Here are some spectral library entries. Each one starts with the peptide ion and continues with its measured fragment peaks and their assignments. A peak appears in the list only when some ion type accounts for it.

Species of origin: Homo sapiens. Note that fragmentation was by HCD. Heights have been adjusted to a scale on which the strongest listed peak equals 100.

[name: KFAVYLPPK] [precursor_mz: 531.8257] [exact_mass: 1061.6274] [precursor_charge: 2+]
120.082 15.4 Imm-F
129.103 50.7 y(1)-H2O
136.077 6.6 Imm-Y
147.114 4.2 y(1)
191.119 9.7 internal FA-CO
219.114 11.5 internal FA
226.156 8.9 y(2)-H2O
244.167 31.2 y(2)
263.140 7.1 internal VY
318.182 2.7 internal FAV
323.210 7.4 y(3)-H2O
334.179 9.1 internal AVY
341.221 100.0 y(3)
446.276 2.4 b(4)
454.305 3.3 y(4)
481.248 2.9 internal FAVY
523.309 2.4 precursor-NH3++
592.316 2.4 b(5)-NH3
609.343 9.8 b(5)
705.397 2.7 b(6)-NH3
716.442 6.7 y(6)
722.429 23.8 b(6)
787.476 21.6 y(7)
934.544 16.6 y(8)
$$$$
Estimated probability: 99%

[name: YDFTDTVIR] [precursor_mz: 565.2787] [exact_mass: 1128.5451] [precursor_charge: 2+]
120.081 61.1 Imm-F
136.075 100.0 Imm-Y
175.118 20.4 y(1)
183.113 1.7 internal TV-H2O
201.123 10.7 internal TV
251.102 19.6 a(2)
271.175 6.1 y(2)-NH3
279.097 22.6 b(2)
288.202 4.6 y(2)
387.270 3.4 y(3)
488.318 24.2 y(4)
603.345 23.1 y(5)
704.391 29.7 y(6)
851.460 32.5 y(7)
966.484 18.6 y(8)
$$$$
Estimated probability: 99%